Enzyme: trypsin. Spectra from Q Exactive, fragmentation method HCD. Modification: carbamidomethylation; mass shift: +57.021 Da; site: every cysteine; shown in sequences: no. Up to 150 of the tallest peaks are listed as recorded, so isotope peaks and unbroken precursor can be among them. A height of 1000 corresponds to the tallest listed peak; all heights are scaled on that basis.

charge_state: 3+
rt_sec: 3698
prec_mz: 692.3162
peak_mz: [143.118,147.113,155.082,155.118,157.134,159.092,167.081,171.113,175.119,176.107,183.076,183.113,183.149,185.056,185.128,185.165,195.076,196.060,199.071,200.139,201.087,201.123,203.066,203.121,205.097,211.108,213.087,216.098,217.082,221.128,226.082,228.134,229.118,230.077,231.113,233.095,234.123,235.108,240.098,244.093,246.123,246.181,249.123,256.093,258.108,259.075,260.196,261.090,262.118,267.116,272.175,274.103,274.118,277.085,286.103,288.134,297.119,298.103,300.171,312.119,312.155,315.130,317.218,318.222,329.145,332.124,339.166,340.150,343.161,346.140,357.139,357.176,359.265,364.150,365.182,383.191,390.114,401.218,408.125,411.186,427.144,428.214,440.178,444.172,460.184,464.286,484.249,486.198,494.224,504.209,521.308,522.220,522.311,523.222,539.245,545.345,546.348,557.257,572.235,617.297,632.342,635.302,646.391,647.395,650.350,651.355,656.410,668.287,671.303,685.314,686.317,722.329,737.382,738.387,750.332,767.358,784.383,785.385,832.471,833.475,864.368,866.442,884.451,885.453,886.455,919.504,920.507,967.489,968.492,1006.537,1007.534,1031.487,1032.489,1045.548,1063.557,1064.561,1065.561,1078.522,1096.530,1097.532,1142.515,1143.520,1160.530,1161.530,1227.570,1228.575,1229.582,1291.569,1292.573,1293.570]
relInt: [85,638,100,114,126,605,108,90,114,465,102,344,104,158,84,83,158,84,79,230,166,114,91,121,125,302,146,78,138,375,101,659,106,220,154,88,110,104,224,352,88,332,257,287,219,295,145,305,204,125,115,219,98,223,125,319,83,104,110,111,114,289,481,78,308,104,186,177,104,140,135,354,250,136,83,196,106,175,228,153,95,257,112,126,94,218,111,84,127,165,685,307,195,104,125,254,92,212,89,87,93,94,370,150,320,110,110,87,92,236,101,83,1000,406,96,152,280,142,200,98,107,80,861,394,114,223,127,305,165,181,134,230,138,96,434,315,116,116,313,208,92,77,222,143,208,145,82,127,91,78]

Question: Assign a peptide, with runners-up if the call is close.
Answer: LNEAEQVMEM(ox)FSEGFGLK
ID confidence: 90%

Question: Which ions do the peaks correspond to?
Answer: 147.113 -> y1 | 200.139 -> a2 | 211.108 -> b2-17 | 228.134 -> b2 | 256.093 -> int SEG-18 | 260.196 -> y2 | 262.118 -> int GFG | 274.103 -> int SEG | 297.119 -> int NEA-18 | 315.130 -> int NEA | 317.218 -> y3 | 318.222 -> y3 isotope | 329.145 -> int AEQ | 339.166 -> b3-18 | 340.150 -> b3-17 | 346.140 -> int FSE-18 | 357.176 -> b3 | 364.150 -> int FSE | 390.114 -> int MEM(ox)-18 | 408.125 -> int MEM(ox) | 411.186 -> b4-17 | 428.214 -> b4 | 444.172 -> int NEAE | 464.286 -> y4 | 521.308 -> y5 | 522.311 -> y5 isotope | 539.245 -> b5-18 | 557.257 -> b5 | 632.342 -> y6-18 | 650.350 -> y6 | 651.355 -> y6 isotope | 668.287 -> b6-17 | 685.314 -> b6 | 686.317 -> b6 isotope | 737.382 -> y7 | 738.387 -> y7 isotope | 767.358 -> b7-17 | 784.383 -> b7 | 785.385 -> b7 isotope | 866.442 -> y8-18 | 884.451 -> y8 | 885.453 -> y8 isotope | 886.455 -> y8 2nd isotope | 967.489 -> y9-64 | 968.492 -> y9-64 isotope | 1031.487 -> y9 | 1032.489 -> y9 isotope | 1096.530 -> y10-64 | 1097.532 -> y10-64 isotope | 1142.515 -> y10-18 | 1143.520 -> y10-18 isotope | 1160.530 -> y10 | 1161.530 -> y10 isotope | 1227.570 -> y11-64 | 1228.575 -> y11-64 isotope | 1229.582 -> y11-64 2nd isotope | 1291.569 -> y11 | 1292.573 -> y11 isotope | 1293.570 -> y11 2nd isotope

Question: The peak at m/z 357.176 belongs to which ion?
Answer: m/z 357.176: b3, the first 3 residues (LNE), charge 1+.

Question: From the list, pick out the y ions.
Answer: y1, y2, y3, y4, y5, y6, y7, y8, y9, y10 and y11.